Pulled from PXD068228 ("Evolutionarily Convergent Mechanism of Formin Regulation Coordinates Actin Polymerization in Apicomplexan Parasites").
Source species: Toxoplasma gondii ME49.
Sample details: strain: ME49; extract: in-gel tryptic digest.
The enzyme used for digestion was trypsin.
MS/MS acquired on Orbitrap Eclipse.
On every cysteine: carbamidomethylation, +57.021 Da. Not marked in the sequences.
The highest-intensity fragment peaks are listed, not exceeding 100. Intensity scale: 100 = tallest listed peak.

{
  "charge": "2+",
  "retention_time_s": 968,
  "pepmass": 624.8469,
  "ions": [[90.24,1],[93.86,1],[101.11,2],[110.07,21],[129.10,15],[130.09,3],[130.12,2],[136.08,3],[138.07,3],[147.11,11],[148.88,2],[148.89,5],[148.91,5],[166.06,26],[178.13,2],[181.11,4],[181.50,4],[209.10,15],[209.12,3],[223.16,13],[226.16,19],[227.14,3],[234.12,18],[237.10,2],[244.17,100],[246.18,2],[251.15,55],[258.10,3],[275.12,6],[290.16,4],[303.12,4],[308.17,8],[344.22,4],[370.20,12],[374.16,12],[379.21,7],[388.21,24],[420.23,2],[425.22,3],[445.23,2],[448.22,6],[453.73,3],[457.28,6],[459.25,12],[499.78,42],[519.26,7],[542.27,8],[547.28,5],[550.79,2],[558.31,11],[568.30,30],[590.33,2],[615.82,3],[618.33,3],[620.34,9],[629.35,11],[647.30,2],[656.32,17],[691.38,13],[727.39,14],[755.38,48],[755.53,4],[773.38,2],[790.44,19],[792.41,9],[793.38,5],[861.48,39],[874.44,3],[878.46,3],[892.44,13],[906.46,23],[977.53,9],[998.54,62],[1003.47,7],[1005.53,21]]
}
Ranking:
1. IHHAVAYGGVPK 99%
PTMs: none; Elemental formula: C58H89N17O14; Calculated mass: 1247.6775 Da; Explained intensity: 72%; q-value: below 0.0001; From protein: RNA helicase (DDX17, S8EZK1); Position in protein: 231-242; Order not fixed by the main ion series: none
Annotation: y1 (147.11); y2 (244.17); y5 (457.28); y6 (620.34); y7 (691.38); y8 (790.44); y9 (861.48); y10 (998.54); y10 2+ (499.78); y11 2+ (568.30); b2 (251.15); b3 (388.21); b4 (459.25); b5 (558.31); b6 (629.35); b7 (792.41); b8 2+ (425.22); b9 (906.46); b9 2+ (453.73); b10 (1005.53); y1-H2O (129.10); y1-NH3 (130.09); y2-H2O (226.16); y2-NH3 (227.14); b3-H2O (370.20); a2 (223.16); a9 (878.46); a10 (977.53); int. HA-CO (181.11); int. HA (209.10); int. HH (275.12); int. HAV (308.17); int. HAVA (379.21); int. HHAV (445.23); K immonium (101.11); H immonium (110.07); Y immonium (136.08)